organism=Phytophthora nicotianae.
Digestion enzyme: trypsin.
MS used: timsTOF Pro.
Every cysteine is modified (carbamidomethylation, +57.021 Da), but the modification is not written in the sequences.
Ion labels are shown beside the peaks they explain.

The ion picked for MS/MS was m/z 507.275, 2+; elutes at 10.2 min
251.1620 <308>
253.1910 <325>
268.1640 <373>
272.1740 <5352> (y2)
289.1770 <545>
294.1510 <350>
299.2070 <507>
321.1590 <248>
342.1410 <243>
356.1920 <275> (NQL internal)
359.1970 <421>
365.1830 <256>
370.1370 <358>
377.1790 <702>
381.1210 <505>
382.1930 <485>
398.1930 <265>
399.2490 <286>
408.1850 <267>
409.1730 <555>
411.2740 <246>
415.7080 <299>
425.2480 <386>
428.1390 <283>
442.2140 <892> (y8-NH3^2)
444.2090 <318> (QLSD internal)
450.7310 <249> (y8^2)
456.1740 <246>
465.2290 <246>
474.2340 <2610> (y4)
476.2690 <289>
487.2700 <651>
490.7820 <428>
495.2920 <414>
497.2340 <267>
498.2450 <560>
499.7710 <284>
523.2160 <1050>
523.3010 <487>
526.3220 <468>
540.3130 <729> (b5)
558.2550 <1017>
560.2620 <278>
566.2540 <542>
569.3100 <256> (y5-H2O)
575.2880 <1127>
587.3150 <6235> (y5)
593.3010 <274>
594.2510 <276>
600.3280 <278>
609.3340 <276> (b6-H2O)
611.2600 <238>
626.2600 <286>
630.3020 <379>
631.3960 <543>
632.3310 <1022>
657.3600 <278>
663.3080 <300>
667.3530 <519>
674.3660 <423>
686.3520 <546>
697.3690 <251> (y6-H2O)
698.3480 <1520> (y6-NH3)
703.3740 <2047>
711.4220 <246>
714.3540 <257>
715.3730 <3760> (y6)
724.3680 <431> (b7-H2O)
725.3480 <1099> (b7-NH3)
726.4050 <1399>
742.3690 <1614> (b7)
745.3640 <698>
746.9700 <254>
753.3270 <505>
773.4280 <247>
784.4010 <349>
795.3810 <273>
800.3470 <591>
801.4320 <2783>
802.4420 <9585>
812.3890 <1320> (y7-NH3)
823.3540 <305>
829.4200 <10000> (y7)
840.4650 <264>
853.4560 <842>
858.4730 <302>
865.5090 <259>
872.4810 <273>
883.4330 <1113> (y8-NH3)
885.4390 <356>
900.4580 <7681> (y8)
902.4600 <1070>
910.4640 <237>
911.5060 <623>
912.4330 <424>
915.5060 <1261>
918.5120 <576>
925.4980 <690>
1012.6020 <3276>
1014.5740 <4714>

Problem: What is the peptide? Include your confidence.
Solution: IANQLSDPR, 99%

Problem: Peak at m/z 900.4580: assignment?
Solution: At m/z 900.4580: y8, corresponding to the last 8 residues (ANQLSDPR), charge 1+.